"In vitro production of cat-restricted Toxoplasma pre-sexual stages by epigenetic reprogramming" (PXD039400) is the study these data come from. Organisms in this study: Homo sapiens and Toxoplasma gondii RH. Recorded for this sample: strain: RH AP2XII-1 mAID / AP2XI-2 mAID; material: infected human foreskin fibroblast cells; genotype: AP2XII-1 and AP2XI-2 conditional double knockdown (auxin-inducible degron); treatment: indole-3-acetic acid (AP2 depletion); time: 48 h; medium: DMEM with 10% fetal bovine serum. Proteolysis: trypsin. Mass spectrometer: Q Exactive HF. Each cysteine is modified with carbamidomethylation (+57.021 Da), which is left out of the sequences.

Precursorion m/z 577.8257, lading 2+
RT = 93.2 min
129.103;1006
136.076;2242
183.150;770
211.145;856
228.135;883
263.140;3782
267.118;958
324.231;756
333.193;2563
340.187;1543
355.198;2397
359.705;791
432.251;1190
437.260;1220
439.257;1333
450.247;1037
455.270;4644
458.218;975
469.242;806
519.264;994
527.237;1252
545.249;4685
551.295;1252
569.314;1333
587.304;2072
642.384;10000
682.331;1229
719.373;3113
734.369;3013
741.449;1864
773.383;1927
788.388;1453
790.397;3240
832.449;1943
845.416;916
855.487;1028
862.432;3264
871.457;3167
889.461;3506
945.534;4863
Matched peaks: y4 = 432.251, y6 = 642.384, y7 = 741.449, y8 = 855.487, y1-H2O = 129.103, prec-NH3²⁺ = 569.314
Sequence: ADLNVPLEVGK (confidence 0.90)
Mass error: +2.2 ppm
Intensity explained: 19%
Bonds covered: 4 of 10